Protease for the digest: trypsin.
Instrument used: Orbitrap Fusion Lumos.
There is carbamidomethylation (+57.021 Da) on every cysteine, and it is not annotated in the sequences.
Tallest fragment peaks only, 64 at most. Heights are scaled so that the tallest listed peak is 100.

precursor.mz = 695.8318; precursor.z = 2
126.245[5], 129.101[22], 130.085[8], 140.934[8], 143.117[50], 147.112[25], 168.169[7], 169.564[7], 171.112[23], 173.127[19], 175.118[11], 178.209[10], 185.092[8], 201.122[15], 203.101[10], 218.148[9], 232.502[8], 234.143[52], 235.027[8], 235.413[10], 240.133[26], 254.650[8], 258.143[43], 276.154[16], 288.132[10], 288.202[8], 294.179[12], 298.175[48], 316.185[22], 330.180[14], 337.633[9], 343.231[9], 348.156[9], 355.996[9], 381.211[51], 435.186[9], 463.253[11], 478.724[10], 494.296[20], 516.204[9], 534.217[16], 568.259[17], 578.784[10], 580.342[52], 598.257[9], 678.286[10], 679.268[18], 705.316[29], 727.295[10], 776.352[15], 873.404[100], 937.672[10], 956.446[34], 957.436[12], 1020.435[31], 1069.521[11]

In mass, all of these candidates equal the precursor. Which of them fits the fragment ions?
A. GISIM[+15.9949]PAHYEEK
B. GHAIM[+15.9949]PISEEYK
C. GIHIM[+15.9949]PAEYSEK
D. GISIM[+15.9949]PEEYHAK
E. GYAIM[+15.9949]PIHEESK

Candidate A, GISIM[+15.9949]PAHYEEK.

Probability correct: 0.99
Ion assignments: {"y1-H2O+": 129.101, "y1-NH3+": 130.085, "a2+": 143.117, "y1+": 147.112, "b2+": 171.112, "b3-H2O+": 240.133, "b3+": 258.143, "y2+": 276.154, "int SIM[+15.9949]": 348.156, "y4+": 568.259, "int PAHYE": 598.257, "y5+": 705.316, "int PAHYEE": 727.295, "y6+": 776.352, "y7+": 873.404, "y8-CH4SO+": 956.446, "y8+": 1020.435, "y9-CH4SO+": 1069.521}